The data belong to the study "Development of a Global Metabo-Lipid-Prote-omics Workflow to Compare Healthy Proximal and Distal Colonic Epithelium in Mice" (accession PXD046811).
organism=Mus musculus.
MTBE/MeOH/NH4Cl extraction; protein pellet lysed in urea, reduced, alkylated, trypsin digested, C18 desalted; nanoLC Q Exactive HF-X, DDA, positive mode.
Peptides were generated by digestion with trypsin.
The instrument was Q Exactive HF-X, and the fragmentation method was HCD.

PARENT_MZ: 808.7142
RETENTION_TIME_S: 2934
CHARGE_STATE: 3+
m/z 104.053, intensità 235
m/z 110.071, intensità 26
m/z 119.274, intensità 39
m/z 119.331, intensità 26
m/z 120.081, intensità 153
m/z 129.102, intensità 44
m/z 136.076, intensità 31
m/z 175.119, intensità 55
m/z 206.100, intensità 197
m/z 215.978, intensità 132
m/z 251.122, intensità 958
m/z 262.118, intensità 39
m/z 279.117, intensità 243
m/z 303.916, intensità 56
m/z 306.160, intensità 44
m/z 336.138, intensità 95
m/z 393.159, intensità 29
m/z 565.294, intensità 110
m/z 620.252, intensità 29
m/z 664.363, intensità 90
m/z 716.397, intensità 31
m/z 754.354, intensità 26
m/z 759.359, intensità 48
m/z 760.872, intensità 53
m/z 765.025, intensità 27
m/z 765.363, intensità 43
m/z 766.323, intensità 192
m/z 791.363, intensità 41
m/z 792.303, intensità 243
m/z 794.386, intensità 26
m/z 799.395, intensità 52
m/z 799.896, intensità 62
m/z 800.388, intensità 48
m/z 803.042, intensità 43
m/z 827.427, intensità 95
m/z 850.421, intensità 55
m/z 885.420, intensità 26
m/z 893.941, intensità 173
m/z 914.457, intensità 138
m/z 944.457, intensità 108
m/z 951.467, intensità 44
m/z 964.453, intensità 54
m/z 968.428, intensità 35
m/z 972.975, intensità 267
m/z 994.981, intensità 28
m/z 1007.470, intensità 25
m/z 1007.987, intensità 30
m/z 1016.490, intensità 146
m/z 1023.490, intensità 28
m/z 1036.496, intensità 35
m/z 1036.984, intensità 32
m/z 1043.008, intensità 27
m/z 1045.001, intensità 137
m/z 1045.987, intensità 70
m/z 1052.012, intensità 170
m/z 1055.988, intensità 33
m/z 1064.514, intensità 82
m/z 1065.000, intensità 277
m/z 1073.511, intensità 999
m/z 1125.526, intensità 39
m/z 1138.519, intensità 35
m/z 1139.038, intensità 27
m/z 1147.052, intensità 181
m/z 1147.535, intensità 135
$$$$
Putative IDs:
1. MFGGSGTSSRPSSNR[Deamidated]SYVTTSTR	0.75
2. MFGGSGTSSRPSSN[Deamidated]RSYVTTSTR	0.20
From protein: Vimentin (Vim, P20152)
Position in protein: 14-36
Taxon: Mus musculus
Matched peaks for the first candidate: y(1) (175.119), y(5) (565.294), y(6) (664.363), y(7) (827.427), y(8) (914.457), y(15)(2+) (850.421), y(16)(2+) (893.941), y(17)(2+) (944.457), y(18)(2+) (972.975), y(19)(2+) (1016.490), y(20)(2+) (1045.001), y(21)(2+) (1073.511), y(22)(2+) (1147.052), b(2) (279.117), b(3) (336.138), b(4) (393.159), b(10) (968.428), y(16)-17(2+) (885.420), y(18)-17(2+) (964.453), y(20)-17(2+) (1036.496), y(21)-18(2+) (1064.514), y(21)-17(2+) (1065.000), b(7)-18 (620.252), a(2) (251.122), prec-17(3+) (803.042), FGG internal (262.118), imm. M (104.053), imm. F (120.081), imm. Y (136.076)